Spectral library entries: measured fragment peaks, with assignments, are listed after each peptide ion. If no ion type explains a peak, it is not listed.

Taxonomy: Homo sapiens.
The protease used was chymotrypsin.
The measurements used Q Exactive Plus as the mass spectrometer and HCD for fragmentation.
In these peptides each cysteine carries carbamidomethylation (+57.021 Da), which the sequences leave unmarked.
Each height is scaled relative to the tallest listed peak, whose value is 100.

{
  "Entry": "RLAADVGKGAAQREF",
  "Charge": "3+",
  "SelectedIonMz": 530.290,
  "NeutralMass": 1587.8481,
  "mz": [120.081,166.086,186.123,412.267,425.747,434.752,445.227,451.230,453.741,470.270,482.253,510.266,522.778,524.283,524.616,527.292,579.287,626.360,650.324,655.385,666.353,683.382,721.360,778.381,811.474,906.472,963.498],
  "intensity": [3,3,30,3,7,7,3,3,13,6,12,7,3,4,9,100,9,22,24,5,2,43,17,94,5,4,9],
  "annotation": ["immonium F","y1","int. GK","b4","b9-H2O++","b9++","y8-NH3++","y3","y8++","b10++","y9++","b5-NH3","y10-H2O++","p-H2O+++","p-NH3+++","b5","y4","b6","y5","a7","b7-NH3","b7","y6","y7","b8","y8","y9"]
}
Estimated probability: 99%

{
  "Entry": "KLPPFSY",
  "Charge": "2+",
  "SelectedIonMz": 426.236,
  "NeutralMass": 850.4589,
  "mz": [120.081,136.075,182.081,224.175,242.186,251.102,269.112,332.159,339.239,342.180,429.212,513.232,555.366,566.334,583.361,592.275,610.286,653.362,670.394],
  "intensity": [96,69,100,15,23,9,46,11,11,25,25,12,10,12,21,14,53,13,12],
  "annotation": ["immonium F","immonium Y","y1","b2-H2O","b2","y2-H2O","y2","int. PFS","b3","int. PPF","int. PPFS","y4","a5","b5-NH3","b5","y5-H2O","y5","b6-NH3","b6"]
}
Estimated probability: 98%

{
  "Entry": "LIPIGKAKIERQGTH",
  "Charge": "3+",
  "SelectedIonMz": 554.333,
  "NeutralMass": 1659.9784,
  "mz": [110.072,156.077,183.149,186.124,199.180,211.144,227.175,268.165,396.262,446.593,478.944,520.284,584.336,603.838,604.333,612.844,669.386,708.907,709.403,717.912,727.348,840.429,968.520,1039.565,1224.684],
  "intensity": [12,19,31,5,50,9,11,3,2,3,100,5,3,3,3,51,21,4,5,77,4,6,5,8,3],
  "annotation": ["immonium H","y1","int. IP-CO","int. GK","a2","int. IP","b2","int. PIG","int. PIGK","y12+++","y13+++","y9++","y10++","y11-H2O++","y11-NH3++","y11++","y12++","y13-H2O++","y13-NH3++","y13++","y6","y7","y8","y9","y11"]
}
Estimated probability: 99%

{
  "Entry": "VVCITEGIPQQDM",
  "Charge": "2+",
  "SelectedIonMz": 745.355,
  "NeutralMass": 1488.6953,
  "mz": [101.071,133.043,150.058,171.148,198.123,199.143,226.118,246.126,265.085,268.165,274.122,288.118,354.176,359.174,375.133,376.117,393.143,469.203,601.228,618.254,759.367],
  "intensity": [7,12,20,9,7,7,44,6,16,10,6,6,35,27,16,6,21,42,19,100,14],
  "annotation": ["immonium Q","immonium C(cam)","y1","a2","int. PQ-CO","b2","int. PQ","int. CI-CO","y2","int. GIP","int. CI","int. TEG","int. PQQ","b3","y3-H2O","y3-NH3","y3","int. PQQD","y5-NH3","y5","b7"]
}
Estimated probability: 99%

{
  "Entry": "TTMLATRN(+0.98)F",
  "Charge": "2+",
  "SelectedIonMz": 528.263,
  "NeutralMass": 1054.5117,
  "mz": [104.053,120.081,166.086,175.107,185.092,203.102,205.099,217.137,233.095,245.132,316.132,334.143,437.214,538.261,609.298,722.382,853.421,954.465],
  "intensity": [44,18,13,50,32,46,9,25,5,6,36,8,4,26,100,95,89,6],
  "annotation": ["immonium M","immonium F","y1","a2","b2-H2O","b2","int. TM-CO","int. ML-CO","int. TM","int. ML","b3-H2O","b3","y3","y4","y5","y6","y7","y8"]
}
Estimated probability: 99%